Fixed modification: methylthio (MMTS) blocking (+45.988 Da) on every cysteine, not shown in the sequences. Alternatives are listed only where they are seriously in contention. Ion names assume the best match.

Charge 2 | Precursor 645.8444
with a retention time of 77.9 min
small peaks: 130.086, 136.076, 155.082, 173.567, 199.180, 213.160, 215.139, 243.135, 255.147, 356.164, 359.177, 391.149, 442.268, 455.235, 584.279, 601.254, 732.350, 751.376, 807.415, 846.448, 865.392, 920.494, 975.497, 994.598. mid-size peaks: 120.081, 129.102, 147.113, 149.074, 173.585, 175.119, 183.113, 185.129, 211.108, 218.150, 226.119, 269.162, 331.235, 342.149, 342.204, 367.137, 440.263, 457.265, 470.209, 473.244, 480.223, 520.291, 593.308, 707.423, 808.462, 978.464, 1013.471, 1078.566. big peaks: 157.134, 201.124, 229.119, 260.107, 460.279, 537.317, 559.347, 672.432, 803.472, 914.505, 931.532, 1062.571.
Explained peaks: 147.113: y1; 218.150: y2; 331.235: y3; 460.279: y4; 559.347: y5; 672.432: y6; 803.472: y7; 931.532: y8; 1062.571: y9; 229.119: b2; 732.350: b6; 129.102: y1-18; 130.086: y1-17; 442.268: y4-18; 914.505: y8-17; 457.265: y8-18^2; 211.108: b2-18; 342.149: b3-18; 470.209: b4-18; 601.254: b5-18; 201.124: a2; 157.134: int(LA-28); 185.129: int(LA); 213.160: int(LV); 215.139: int(EL-28); 243.135: int(EL); 260.107: int(MQ); 342.204: int(LVE); 359.177: int(VMQ); 391.149: int(MQM); 473.244: int(MLVE)
Best match: EVMQMLVELAK
P(correct): 0.99
Not ruled out: -
Modified residues: none; Molecular formula: C56H99N13O17S2; Monoisotopic mass: 1289.6723 Da; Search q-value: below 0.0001
Looks chimeric with: DNHLLGTFDLTGIPPAPR, charge 3, m/z 645.34; its peaks: 175.119: y1; 367.137: b3; 440.263: y4; 480.223: b4; 537.317: y5; 593.308: b5; 707.423: y7; 751.376: b7; 1013.471: b9

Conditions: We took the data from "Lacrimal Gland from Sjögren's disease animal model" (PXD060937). Material from Mus musculus was analysed. Recorded for this sample: material: lacrimal gland; strain: NOR/LtJ (NOD-derived); health: Sjögren's disease model (dry eye); time: 38 weeks of age; extract: urea lysate, S-Trap tryptic digest. Protease used: trypsin. Acquisition details: instrument Orbitrap Fusion ETD, fragmentation HCD.